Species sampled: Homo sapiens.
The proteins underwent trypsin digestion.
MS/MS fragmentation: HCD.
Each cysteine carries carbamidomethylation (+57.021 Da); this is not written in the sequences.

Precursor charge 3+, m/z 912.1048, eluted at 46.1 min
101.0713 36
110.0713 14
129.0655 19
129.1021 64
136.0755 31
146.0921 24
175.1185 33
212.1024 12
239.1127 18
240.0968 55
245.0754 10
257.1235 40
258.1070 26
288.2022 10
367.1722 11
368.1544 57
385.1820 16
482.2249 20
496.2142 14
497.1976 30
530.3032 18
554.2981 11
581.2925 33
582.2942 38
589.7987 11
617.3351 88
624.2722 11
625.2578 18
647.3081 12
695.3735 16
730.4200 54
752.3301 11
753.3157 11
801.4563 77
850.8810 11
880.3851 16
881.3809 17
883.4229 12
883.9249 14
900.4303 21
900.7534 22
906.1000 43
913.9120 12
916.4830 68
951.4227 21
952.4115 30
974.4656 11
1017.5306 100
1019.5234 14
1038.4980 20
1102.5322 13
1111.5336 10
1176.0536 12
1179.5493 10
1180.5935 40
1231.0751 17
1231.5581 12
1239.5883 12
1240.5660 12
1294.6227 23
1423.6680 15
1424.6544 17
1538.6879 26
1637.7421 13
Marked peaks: [(175.1185, "y1+"), (288.2022, "y2+"), (530.3032, "y4+"), (617.3351, "y5+"), (730.4200, "y6+"), (801.4563, "y7+"), (916.4830, "y8+"), (1017.5306, "y9+"), (1180.5935, "y10+"), (1423.6680, "y12+"), (1239.5883, "y21++"), (257.1235, "b2+"), (385.1820, "b3+"), (974.4656, "y17-NH3++"), (1038.4980, "y18-NH3++"), (1102.5322, "y19-NH3++"), (1231.0751, "y21-NH3++"), (239.1127, "b2-H2O+"), (240.0968, "b2-NH3+"), (367.1722, "b3-H2O+"), (368.1544, "b3-NH3+"), (496.2142, "b4-H2O+"), (497.1976, "b4-NH3+"), (624.2722, "b5-H2O+"), (625.2578, "b5-NH3+"), (752.3301, "b6-H2O+"), (753.3157, "b6-NH3+"), (880.3851, "b7-H2O+"), (881.3809, "b7-NH3+"), (951.4227, "b8-H2O+"), (952.4115, "b8-NH3+"), (589.7987, "b10-H2O++"), (647.3081, "b11-H2O++"), (850.8810, "b14-NH3++"), (101.0713, "a1+"), (906.1000, "prec-H2O+++"), (245.0754, "int. DE"), (258.1070, "int. QE"), (136.0755, "Imm-Y")]
Peptide: QQQEQQQAKVDENYTDALSNQLR (confidence 0.99)
Organism: Homo sapiens